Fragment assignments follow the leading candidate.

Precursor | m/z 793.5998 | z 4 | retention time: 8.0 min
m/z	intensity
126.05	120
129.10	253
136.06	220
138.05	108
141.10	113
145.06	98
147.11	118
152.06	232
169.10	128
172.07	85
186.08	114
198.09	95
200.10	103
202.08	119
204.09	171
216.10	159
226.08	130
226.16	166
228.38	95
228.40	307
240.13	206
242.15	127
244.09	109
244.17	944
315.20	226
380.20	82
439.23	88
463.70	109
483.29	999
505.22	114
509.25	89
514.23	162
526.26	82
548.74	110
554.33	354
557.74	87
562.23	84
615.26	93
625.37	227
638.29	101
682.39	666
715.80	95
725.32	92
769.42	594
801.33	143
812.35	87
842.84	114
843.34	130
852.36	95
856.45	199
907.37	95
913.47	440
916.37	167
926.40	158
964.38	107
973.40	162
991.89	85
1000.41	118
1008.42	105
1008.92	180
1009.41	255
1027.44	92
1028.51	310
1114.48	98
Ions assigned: 483.29 is y(5); 244.17 is y(2); 682.39 is y(8); 769.42 is y(9); 913.47 is y(11); 554.33 is y(6); 1009.41 is b(19)(2+) 13C; 129.10 is y(1)-H2O; 625.37 is y(7); 315.20 is y(3); 240.13 is int(AAP); 856.45 is y(10); 1008.92 is b(19)(2+); 916.37 is b(17)(2+); 226.16 is y(2)-H2O; 973.40 is b(18)(2+); 514.23 is b(9)(2+); 216.10 is int(NT); 926.40 is b(8); 801.33 is b(15)(2+); 843.34 is b(16)-NH3(2+); 226.08 is int(EN-H2O); 169.10 is int(AP); 242.15 is y(5)(2+); 202.08 is int(SN); 147.11 is y(1); 505.22 is b(9)-H2O(2+); 842.84 is b(16)-H2O(2+); 141.10 is int(AP-CO); 548.74 is b(10)-H2O(2+); 244.09 is int(EN); 463.70 is b(8)(2+); 964.38 is b(18)-H2O(2+); 200.10 is int(AQ); 638.29 is b(5); 1114.48 is b(10); 145.06 is int(GS); 907.37 is b(17)-H2O(2+); 715.80 is b(13)(2+); 198.09 is int(NT-H2O); 1027.44 is b(9); 725.32 is b(6); 509.25 is b(4); 812.35 is b(7); 557.74 is b(10)(2+); 172.07 is int(GN); 380.20 is b(3)
Interpretation: KNHEESSNTSNSN[+0.9840]GNTENAQNGSSGAAPAAPK
Confidence: 70%
Could also be: KNHEESSNTSN[+0.9840]SNGNTENAQNGSSGAAPAAPK (20%)
The site of the modification is ambiguous.
Protein match: RING-type E3 ubiquitin transferase (LOC118264175, A0A2H1VGA3)
Precursor neutral mass: 3170.370 Da

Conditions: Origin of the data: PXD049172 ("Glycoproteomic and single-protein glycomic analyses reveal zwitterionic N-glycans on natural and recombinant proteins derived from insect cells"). Species in the dataset: Spodoptera frugiperda and Trichoplusia ni. The peptides result from digestion with trypsin. The instrument was Orbitrap Exploris 480.